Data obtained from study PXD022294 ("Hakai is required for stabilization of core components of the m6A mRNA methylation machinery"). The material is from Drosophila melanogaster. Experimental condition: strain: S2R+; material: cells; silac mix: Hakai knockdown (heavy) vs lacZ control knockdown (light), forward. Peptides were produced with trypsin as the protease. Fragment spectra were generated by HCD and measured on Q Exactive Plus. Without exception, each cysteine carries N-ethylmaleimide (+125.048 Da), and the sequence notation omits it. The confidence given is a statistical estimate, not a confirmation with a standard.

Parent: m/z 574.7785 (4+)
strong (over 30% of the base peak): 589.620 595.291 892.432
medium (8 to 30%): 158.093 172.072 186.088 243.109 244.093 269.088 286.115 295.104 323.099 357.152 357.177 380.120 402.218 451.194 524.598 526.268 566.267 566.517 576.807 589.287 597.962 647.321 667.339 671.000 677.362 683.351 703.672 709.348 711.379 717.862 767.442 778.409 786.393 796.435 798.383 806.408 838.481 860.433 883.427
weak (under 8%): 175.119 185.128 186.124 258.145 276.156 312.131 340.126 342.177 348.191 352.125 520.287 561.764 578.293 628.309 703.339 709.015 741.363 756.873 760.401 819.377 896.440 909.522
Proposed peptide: GNNAGVPDHTPM[+15.9949]NHALQHLEK
P(correct): 0.99
Elemental formula: C96H150N32O32S
Intensity explained: 55%
Bonds covered: 11 of 20
Neutral mass: 2295.085 Da
Annotation: 276.156: y(2); 767.442: y(6); 838.481: y(7); 667.339: y(11) 2+; 717.862: y(12) 2+; 786.393: y(13) 2+; 524.598: y(13) 3+; 892.432: y(15) 2+; 595.291: y(15) 3+; 628.309: y(16) 3+; 647.321: y(17) 3+; 671.000: y(18) 3+; 709.015: y(19) 3+; 172.072: b(2); 286.115: b(3); 357.152: b(4); 258.145: y(2)-H2O; 709.348: y(12)-NH3 2+; 860.433: y(15)-CH4SO 2+; 883.427: y(15)-H2O 2+; 269.088: b(3)-NH3; 340.126: b(4)-NH3; 158.093: internal NA-CO; 185.128: internal AL; 186.088: internal NA; 243.109: internal NAG; 342.177: internal NAGV; 451.194: internal PDHT